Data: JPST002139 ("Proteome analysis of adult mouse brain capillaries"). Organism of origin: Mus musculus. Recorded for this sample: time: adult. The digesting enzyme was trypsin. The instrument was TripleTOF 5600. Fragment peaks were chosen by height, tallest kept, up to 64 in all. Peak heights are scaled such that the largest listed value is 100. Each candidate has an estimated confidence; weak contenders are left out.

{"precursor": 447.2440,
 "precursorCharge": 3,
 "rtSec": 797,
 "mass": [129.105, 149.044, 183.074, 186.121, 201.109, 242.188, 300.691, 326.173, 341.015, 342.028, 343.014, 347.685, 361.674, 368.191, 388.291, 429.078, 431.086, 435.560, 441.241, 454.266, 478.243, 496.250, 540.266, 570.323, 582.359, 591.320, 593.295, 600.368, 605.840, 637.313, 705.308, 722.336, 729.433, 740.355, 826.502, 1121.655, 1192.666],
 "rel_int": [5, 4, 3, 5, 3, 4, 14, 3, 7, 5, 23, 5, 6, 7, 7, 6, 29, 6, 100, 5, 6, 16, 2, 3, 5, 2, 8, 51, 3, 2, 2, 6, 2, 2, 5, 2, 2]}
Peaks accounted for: b2-H2O (183.074), y5++ (300.691), b7-H2O++ (361.674), b4-H2O (368.191), y3 (388.291), precursor-H2O+++ (441.241), internal-PDLK (454.266), b5-H2O (496.250), y10++ (570.323), y5-H2O (582.359), b6-H2O (593.295), y5 (600.368), y11++ (605.840), b7-H2O (722.336), b7 (740.355), y11-H2O (1192.666)
Possible peptides:
- EAGKQPEPDLKK: 90%
Calculated mass: 1338.7143 Da
Precursor error: -3.1 ppm
Intensity explained: 65%
Backbone bonds with an ion: 4 of 11
Source protein: Inter-alpha-trypsin inhibitor heavy chain H5 (Itih5, Q8BJD1)
Residues: 654-665